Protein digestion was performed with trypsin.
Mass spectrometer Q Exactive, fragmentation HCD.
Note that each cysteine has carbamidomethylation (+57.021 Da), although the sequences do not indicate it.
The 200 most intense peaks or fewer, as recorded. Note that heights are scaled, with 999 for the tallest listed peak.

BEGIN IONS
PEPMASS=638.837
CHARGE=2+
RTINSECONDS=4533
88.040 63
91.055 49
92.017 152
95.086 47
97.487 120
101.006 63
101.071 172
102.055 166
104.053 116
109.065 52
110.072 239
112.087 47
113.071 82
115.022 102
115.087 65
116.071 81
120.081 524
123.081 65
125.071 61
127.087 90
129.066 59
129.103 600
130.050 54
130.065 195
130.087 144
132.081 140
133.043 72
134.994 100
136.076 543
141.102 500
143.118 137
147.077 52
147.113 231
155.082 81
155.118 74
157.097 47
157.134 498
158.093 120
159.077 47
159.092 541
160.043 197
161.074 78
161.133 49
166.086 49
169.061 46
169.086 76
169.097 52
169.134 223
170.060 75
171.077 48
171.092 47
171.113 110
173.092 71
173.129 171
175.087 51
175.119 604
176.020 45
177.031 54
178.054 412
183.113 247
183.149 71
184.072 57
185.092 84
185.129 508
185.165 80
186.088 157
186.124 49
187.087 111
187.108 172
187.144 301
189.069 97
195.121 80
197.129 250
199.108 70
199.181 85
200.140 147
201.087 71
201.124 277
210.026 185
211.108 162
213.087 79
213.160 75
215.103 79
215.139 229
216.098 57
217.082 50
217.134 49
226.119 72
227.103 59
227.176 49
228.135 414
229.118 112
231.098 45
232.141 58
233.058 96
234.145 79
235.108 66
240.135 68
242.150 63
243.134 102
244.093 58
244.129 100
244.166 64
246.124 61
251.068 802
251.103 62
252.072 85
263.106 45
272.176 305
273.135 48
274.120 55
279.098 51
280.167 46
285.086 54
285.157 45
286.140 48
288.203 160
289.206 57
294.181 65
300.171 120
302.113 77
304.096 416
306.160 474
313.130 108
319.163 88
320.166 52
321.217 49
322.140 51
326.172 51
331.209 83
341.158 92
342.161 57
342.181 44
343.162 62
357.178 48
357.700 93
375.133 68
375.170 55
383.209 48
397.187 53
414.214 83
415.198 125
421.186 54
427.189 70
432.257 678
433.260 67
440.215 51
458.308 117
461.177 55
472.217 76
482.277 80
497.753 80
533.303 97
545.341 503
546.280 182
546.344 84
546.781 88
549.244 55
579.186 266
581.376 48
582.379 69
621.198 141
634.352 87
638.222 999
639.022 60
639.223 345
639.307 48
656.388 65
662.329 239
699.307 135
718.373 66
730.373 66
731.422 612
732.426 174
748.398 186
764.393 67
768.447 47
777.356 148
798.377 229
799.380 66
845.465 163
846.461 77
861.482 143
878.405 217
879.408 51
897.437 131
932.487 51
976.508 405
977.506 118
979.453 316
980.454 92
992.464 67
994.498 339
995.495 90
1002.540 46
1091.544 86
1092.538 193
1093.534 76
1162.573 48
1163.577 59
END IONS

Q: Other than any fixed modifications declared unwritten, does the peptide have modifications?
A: None to report.

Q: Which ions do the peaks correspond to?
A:
175.119 → y1 +R
306.160 → y2 +M
421.186 → y3 +D
549.244 → y4 +Q
662.329 → y5 +L
777.356 → y6 +D
878.405 → y7 +T
979.453 → y8 +T
1092.538 → y9 +L
1163.577 → y10 +A
185.129 → b2 +LA
158.093 → y1-NH3
157.134 → a2
88.040 → imm D
101.071 → imm Q
104.053 → imm M
112.087 → imm R-NH3
879.408 → y7+i
980.454 → y8+i
1093.534 → y9+i

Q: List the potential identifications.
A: LALTTDLQDMR
Conf.: confident, 98%
Alternatives: none close

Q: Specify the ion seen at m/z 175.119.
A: At m/z 175.119: y1, corresponding to the last residue (R), charge 1+.